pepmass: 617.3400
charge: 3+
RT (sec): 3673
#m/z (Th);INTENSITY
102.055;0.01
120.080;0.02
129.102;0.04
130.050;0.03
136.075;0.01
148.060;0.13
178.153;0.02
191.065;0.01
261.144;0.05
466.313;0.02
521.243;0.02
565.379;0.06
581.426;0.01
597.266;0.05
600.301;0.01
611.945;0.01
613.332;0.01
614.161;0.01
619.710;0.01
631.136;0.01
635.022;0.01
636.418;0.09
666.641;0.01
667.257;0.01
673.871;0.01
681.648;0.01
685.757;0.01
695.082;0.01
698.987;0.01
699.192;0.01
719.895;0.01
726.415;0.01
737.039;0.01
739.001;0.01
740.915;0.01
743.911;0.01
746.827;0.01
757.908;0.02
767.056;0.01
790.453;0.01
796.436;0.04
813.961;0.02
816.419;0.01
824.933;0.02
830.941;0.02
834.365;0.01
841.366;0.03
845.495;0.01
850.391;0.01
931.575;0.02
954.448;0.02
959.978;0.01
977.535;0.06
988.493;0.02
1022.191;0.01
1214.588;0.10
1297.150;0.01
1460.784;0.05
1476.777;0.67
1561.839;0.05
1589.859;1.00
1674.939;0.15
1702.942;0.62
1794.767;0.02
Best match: RVPLVAPEDLRDDIIE 0.99
Modifications: none
Chemical formula: C81H136N22O27
Precursor error: +2.0 ppm
Intensity explained: 78%
Backbone bonds with an ion: 8 of 15
Protein match: Protein arginine N-methyltransferase 5 (PRMT5, A7YW45)
Residues: 154-169
Protein's organism: Bos taurus
Stretches of unproven order: R1-L4, P7-E8, L10-D13
Assigned peaks: b14 (1589.859) | b13 (1476.777) | b15 (1702.942) | a15 (1674.939) | y1 (148.060) | y10 (1214.588) | b6 (636.418) | b5 (565.379) | b9 (977.535) | y2 (261.144) | y1-18 (130.050) | b4 (466.313) | y8 (988.493) | b2-17^2+ (120.080) | E immonium (102.055)

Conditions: The sample material stems from Bos taurus. Digestion enzyme: none used.